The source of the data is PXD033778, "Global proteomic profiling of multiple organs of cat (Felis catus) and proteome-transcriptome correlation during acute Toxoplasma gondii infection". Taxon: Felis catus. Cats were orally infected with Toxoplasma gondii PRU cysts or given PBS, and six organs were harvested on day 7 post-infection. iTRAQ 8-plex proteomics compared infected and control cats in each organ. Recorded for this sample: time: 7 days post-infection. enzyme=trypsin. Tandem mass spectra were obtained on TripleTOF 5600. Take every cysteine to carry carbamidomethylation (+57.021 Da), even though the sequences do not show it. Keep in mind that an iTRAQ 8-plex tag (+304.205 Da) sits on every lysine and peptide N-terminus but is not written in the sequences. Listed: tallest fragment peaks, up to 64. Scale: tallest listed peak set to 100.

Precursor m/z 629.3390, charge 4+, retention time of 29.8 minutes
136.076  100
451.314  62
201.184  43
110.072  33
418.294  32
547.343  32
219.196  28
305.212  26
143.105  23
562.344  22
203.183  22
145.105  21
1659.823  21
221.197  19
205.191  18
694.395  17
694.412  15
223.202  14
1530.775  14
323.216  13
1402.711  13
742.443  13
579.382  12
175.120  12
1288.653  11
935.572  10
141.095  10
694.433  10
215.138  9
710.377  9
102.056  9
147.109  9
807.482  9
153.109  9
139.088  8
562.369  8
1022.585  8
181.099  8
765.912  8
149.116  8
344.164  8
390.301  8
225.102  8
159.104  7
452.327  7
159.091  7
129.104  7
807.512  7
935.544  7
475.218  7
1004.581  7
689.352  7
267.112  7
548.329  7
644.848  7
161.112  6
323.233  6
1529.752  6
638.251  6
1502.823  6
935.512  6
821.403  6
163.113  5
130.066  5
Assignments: 451.314 (y1+ +K) | 579.382 (y2+ +Q) | 742.443 (y3+ +Y) | 418.294 (b1+ +I) | 547.343 (b2+ +E) | 694.412 (b3+ +F) | 807.482 (b4+ +L) | 935.544 (b5+ +Q) | 1022.585 (b6+ +S) | 644.848 (b8++ +HE) | 1402.711 (b9+ +N) | 1530.775 (b10+ +Q) | 765.912 (b10++) | 1659.823 (b11+ +E) | 562.344 (y2-NH3+) | 1004.581 (b6-H2O+) | 821.403 (b11-H2O++) | 390.301 (a1+) | 102.056 (immonium E) | 110.072 (immonium H) | 136.076 (immonium Y) | 305.212 (intact tag)
Best match: IEFLQSHENQEIYQK
Probability: 99%
Elemental formula: C99[13C]14H176N28[15N]2O34 | Theoretical neutral mass: 2513.3376 Da | Precursor error: -4.2 ppm | Matched intensity: 50% | Bonds covered: 13 of 14 | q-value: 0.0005